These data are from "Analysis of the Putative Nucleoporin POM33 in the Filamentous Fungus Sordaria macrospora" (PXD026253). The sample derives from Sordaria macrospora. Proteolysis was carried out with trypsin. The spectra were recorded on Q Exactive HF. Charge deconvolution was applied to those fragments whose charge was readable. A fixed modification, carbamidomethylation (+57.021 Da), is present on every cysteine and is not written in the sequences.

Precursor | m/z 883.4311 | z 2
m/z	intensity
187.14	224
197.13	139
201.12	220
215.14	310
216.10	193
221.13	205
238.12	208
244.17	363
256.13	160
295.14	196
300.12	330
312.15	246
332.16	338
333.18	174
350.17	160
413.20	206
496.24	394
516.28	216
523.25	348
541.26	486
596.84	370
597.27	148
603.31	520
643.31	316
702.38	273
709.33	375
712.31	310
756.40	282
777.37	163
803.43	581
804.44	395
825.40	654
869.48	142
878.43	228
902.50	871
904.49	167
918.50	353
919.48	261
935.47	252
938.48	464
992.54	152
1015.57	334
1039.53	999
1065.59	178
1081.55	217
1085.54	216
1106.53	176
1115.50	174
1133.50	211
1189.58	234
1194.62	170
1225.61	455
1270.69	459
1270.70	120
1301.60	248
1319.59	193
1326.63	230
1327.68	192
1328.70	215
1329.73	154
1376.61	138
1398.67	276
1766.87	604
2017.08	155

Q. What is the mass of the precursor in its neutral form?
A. 1764.848 Da, the result of (m/z minus 1.00728) times 2.

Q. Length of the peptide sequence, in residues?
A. The peptide has 15 residues.

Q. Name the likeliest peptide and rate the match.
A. [Gln->pyro-Glu]-QLSQTWTILDTYGEK
How sure: probable

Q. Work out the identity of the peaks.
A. y(3) (333.18); y(4) (496.24); y(6) (712.31); y(7) (825.40); y(7)++ (413.20); y(8) (938.48); y(9) (1039.53); y(10) (1225.61); y(11) (1326.63); b(3) (312.15); b(5) (541.26); b(5)-H2O (523.25); b(6)-H2O (709.33); a(2) (197.13)

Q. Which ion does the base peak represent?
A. Ion: y(9). m/z: 1039.53. Corresponds to the last 9 residues (TILDTYGEK), charge 1+.